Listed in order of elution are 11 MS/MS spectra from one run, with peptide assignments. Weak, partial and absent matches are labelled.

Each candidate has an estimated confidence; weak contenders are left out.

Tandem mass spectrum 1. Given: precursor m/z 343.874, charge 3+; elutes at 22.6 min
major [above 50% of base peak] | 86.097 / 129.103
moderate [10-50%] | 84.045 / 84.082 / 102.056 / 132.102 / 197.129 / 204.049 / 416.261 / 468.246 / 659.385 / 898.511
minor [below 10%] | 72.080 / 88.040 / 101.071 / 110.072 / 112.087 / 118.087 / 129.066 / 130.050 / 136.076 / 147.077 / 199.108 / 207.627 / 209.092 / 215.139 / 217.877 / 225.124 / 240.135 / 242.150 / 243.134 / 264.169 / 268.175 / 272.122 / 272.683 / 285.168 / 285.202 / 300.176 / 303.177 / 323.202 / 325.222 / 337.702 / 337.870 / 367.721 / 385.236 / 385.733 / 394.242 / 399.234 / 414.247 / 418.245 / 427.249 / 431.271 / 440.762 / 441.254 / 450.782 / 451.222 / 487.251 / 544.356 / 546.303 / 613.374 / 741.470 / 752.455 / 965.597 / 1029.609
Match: EIKDKRQL
Reliability: very high
Lower-ranked matches: -
Order taken from the database: none
Fragment matches: 84.05 [imm. E-18]; 84.08 [imm. K-17]; 86.10 [imm. L/I]; 88.04 [imm. D]; 101.07 [imm. Q]; 102.06 [a1]; 112.09 [imm. R-17]; 132.10 [y1]; 215.14 [a2]; 225.12 [b2-18]; 242.15 [y2-18]; 243.13 [b2]; 264.17 [y4-17^2]; 272.68 [y4^2]; 285.17 [internal-RQ]; 285.20 [internal-KR]; 337.87 [precursor-18^3]; 385.24 [y6-18^2]; 385.73 [b6^2]; 394.24 [y6^2]; 399.23 [y3-17]; 416.26 [y3]; 450.78 [y7^2]; 468.25 [b4-18]; 544.36 [y4]; 659.39 [y5]; 898.51 [b7]; 1029.61 [precursor]

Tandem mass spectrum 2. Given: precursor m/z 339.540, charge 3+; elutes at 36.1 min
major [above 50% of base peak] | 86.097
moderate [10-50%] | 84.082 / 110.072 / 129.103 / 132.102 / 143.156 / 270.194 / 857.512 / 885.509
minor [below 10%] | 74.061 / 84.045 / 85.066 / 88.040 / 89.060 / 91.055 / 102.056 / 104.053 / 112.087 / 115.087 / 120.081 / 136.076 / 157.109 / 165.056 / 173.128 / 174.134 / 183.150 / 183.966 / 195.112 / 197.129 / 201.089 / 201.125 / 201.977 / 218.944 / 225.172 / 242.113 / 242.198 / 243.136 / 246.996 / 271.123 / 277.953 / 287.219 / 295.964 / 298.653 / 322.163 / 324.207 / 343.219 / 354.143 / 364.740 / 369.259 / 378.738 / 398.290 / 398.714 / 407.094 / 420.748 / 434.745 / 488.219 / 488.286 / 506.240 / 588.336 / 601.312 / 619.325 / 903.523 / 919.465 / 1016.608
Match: RLKMRAEL
Reliability: high
Lower-ranked matches: -
Order taken from the database: R1-L2
Fragment matches: 84.05 [imm. E-18]; 84.08 [imm. K-17]; 86.10 [imm. L/I]; 102.06 [imm. E]; 104.05 [imm. M]; 112.09 [imm. R-17]; 132.10 [y1]; 201.09 [internal-AE]; 242.20 [a2]; 243.14 [y2-18]; 270.19 [b2]; 343.22 [b5^2]; 378.74 [b6^2]; 398.29 [b3]; 434.75 [b7-17^2]; 488.29 [y4]; 601.31 [y5-18]; 619.33 [y5]; 857.51 [a7]; 885.51 [b7]; 1016.61 [precursor]

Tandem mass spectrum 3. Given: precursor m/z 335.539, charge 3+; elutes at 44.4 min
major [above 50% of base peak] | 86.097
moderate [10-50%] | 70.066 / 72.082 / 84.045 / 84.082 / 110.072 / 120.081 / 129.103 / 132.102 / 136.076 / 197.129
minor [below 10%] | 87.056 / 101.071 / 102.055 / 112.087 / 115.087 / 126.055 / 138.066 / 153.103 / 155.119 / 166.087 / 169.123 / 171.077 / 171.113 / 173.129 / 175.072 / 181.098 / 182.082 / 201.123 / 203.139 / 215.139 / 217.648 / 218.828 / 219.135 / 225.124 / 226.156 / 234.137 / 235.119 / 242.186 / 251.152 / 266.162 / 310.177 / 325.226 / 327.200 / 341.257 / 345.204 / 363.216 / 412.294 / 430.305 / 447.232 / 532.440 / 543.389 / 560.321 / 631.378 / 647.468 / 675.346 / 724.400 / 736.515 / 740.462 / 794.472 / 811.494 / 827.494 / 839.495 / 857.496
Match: unknown

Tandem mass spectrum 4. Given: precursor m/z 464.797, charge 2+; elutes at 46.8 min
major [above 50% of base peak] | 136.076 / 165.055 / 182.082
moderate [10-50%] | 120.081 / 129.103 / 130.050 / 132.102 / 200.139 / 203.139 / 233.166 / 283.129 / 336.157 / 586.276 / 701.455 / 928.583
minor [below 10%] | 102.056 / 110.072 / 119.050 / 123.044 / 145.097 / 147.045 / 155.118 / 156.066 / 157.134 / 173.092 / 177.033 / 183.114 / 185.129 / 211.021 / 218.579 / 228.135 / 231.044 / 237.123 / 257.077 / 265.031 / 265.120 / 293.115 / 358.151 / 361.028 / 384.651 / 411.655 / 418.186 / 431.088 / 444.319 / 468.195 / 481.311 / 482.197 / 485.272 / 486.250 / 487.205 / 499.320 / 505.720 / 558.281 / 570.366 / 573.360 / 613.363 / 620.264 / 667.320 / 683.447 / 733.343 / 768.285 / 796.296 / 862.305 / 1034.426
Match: NLKEKIAL
Reliability: high
Lower-ranked matches: -
Order taken from the database: N1-L2
Fragment matches: 102.06 [imm. E]; 132.10 [y1]; 185.13 [y2-18]; 200.14 [a2]; 203.14 [y2]; 228.14 [b2]; 444.32 [y4]; 485.27 [b4]; 573.36 [y5]; 613.36 [b5]; 683.45 [y6-18]; 701.46 [y6]; 928.58 [precursor]

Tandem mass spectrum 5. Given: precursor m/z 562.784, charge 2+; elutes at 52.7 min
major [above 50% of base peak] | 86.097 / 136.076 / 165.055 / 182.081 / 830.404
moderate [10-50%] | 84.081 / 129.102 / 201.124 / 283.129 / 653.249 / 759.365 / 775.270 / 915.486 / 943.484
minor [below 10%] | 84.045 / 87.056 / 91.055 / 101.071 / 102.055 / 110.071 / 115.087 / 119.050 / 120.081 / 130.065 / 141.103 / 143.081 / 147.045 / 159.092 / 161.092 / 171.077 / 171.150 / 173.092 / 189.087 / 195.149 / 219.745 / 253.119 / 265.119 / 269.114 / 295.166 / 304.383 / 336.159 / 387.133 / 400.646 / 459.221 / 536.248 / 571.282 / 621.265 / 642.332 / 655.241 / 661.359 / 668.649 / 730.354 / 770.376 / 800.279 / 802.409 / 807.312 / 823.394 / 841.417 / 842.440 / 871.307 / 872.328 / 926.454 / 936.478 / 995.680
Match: TSLDRADALY
Reliability: high
Lower-ranked matches: -
Order taken from the database: T1-S2, D4-D7
Fragment matches: 86.10 [imm. L/I]; 136.08 [imm. Y]; 161.09 [a2]; 171.08 [b2-18]; 182.08 [y1]; 189.09 [b2]; 201.12 [internal-SL]; 295.17 [y2]; 759.37 [b7]; 802.41 [a8]; 823.39 [y7]; 830.40 [b8]; 915.49 [a9]; 926.45 [b9-17]; 936.48 [y8]; 943.48 [b9]

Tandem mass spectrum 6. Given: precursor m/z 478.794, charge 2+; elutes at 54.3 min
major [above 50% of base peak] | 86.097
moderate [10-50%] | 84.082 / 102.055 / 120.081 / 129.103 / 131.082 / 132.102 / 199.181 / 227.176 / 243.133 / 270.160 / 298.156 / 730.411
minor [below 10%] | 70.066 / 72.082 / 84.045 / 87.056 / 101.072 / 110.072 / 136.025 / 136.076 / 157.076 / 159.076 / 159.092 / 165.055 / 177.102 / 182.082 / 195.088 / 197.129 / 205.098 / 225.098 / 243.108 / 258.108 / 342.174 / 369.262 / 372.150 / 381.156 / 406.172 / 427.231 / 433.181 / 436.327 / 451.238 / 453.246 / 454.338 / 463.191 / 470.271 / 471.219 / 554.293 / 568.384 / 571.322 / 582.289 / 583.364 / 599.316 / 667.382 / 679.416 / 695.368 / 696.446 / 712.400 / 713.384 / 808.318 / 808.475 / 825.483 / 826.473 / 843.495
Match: LLKVNQEL
Reliability: high
Lower-ranked matches: -
Order taken from the database: K3-V4
Fragment matches: 72.08 [imm. V]; 84.05 [imm. E-18]; 84.08 [imm. K-17]; 86.10 [imm. L/I]; 87.06 [imm. N]; 101.07 [imm. Q]; 102.06 [imm. E]; 132.10 [y1]; 199.18 [a2]; 227.18 [b2]; 243.11 [internal-NQ]; 243.13 [y2-18]; 258.11 [internal-QE]; 372.15 [internal-NQE]; 436.33 [b4-18]; 454.34 [b4]; 470.27 [internal-KVNQ]; 471.22 [internal-VNQE]; 568.38 [b5]; 679.42 [b6-17]; 696.45 [b6]; 712.40 [y6-18]; 713.38 [y6-17]; 730.41 [y6]; 825.48 [b7]; 826.47 [y7-17]; 843.50 [y7]

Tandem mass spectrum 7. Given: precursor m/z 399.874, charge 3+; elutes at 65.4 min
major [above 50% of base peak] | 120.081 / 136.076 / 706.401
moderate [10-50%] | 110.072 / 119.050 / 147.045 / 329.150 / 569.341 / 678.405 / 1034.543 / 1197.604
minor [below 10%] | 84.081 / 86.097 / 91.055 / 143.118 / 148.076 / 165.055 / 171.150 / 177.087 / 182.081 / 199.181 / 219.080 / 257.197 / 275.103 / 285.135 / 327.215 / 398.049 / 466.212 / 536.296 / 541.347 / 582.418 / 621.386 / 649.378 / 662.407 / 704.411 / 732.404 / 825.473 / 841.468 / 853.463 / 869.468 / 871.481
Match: YGIRLEHFY
Reliability: high
Lower-ranked matches: -
Order taken from the database: G2-E6
Fragment matches: 86.10 [imm. L/I]; 110.07 [imm. H]; 120.08 [imm. F]; 136.08 [imm. Y]; 182.08 [y1]; 285.14 [internal-HF]; 327.22 [internal-GIR]; 329.15 [y2]; 466.21 [y3]; 536.30 [internal-RLEH]; 704.41 [a6]; 732.40 [b6]; 841.47 [a7]; 869.47 [b7]; 1034.54 [y8]; 1197.60 [precursor]

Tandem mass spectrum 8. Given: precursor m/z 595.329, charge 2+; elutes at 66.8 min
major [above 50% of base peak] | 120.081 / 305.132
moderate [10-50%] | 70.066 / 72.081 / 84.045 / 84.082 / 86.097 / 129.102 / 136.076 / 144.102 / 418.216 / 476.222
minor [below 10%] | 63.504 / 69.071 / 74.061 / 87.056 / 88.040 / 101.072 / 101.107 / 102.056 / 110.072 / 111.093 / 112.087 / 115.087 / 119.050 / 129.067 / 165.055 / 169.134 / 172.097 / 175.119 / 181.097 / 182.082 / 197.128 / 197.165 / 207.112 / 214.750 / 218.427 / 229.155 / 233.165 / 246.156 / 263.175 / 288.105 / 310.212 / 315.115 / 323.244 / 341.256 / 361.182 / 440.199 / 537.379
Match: unknown

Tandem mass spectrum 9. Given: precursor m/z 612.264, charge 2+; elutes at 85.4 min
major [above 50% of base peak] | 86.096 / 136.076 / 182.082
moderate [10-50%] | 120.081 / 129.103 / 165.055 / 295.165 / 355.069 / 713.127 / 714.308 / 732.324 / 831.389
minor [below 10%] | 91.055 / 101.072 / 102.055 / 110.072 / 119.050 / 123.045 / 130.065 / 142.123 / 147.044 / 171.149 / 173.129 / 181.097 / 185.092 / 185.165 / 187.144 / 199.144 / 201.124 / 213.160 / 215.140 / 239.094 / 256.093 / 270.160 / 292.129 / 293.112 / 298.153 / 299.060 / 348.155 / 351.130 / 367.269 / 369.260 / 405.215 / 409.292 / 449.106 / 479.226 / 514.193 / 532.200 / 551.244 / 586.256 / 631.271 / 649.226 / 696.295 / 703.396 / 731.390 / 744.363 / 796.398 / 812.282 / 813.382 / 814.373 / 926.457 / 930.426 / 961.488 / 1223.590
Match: unassigned

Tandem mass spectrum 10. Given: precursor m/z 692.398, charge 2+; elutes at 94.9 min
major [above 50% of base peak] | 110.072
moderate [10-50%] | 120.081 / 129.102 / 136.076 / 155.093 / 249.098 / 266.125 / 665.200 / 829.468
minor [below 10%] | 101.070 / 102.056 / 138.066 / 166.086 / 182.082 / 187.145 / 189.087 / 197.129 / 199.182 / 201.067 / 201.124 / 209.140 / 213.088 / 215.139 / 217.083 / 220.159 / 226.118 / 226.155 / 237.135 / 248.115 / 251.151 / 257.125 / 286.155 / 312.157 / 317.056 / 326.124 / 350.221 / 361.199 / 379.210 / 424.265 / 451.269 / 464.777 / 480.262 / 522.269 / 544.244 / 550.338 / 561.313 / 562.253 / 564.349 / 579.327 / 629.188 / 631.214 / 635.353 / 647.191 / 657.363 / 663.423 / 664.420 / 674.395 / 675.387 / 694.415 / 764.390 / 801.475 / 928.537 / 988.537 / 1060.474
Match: no peptide assigned

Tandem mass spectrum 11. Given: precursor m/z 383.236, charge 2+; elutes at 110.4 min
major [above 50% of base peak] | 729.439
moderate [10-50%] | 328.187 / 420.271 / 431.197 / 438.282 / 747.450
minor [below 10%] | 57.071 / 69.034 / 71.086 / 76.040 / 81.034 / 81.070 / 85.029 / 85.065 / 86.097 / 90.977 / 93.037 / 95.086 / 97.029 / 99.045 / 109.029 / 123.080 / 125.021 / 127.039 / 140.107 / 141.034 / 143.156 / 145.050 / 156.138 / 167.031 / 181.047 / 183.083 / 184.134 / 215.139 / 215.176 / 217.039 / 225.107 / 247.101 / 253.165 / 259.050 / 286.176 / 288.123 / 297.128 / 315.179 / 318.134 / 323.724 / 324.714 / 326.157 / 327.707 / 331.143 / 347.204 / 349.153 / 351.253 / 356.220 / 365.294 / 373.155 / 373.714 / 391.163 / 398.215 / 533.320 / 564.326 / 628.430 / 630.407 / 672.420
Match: not identified

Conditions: Sample origin: Homo sapiens. The sample: extract: MHC class I immunoprecipitated peptides. The peptides were measured without protease digestion. Analysis was carried out on orbitrap.